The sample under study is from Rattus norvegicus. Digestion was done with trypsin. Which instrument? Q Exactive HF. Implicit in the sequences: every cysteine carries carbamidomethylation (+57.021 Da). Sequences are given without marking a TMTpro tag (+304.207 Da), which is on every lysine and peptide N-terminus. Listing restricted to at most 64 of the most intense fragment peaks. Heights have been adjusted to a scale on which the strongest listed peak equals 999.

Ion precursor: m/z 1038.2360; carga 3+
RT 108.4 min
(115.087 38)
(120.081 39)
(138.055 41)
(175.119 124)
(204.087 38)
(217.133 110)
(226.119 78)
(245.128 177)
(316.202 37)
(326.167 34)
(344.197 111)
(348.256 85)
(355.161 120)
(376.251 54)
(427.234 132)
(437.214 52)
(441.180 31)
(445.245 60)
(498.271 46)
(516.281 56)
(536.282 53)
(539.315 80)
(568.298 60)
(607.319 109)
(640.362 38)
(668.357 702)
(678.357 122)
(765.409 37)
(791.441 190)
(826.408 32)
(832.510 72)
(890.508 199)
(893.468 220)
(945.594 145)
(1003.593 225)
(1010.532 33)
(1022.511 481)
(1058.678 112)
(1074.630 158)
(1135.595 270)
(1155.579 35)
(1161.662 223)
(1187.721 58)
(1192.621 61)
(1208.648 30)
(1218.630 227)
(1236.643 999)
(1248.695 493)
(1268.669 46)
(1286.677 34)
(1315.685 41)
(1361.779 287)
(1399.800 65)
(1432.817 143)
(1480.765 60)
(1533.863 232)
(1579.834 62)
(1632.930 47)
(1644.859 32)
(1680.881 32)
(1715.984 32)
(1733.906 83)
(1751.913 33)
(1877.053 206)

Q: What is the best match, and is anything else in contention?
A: AYEPQELTPFVTAISSALVIAAVFDR
Confidence: 99%

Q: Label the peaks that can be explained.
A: [(120.081, "imm F"), (175.119, "y1"), (217.133, "int. PF-CO"), (226.119, "int. PQ"), (245.128, "int. PF"), (344.197, "int. PFV"), (348.256, "a1"), (355.161, "int. EPQ"), (376.251, "b1"), (437.214, "y3"), (445.245, "int. TPFV"), (516.281, "int. PFVTA"), (536.282, "y4"), (539.315, "b2"), (607.319, "y5"), (640.362, "a3"), (668.357, "b3"), (678.357, "y6"), (765.409, "b4"), (791.441, "y7"), (890.508, "y8"), (893.468, "b5"), (1003.593, "y9"), (1022.511, "b6"), (1074.630, "y10"), (1135.595, "b7"), (1161.662, "y11"), (1208.648, "a8"), (1218.630, "b8-H2O"), (1236.643, "b8"), (1248.695, "y12"), (1315.685, "b9-H2O"), (1361.779, "y13"), (1432.817, "y14"), (1480.765, "b10"), (1533.863, "y15"), (1579.834, "b11"), (1632.930, "y16"), (1680.881, "b12"), (1733.906, "b13-H2O"), (1751.913, "b13"), (1877.053, "y18")]

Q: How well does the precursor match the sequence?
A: The calculated value is m/z 1038.2345, and the resulting error is +1.4 ppm.

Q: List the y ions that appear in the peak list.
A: y1, y3, y4, y5, y6, y7, y8, y9, y10, y11, y12, y13, y14, y15, y16 and y18.

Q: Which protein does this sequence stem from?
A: Tubulin-specific chaperone D (Tbcd, A0A8I5ZJB6), residues 479 to 504 (shared; other genes: 1).

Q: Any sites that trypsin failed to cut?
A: There are none.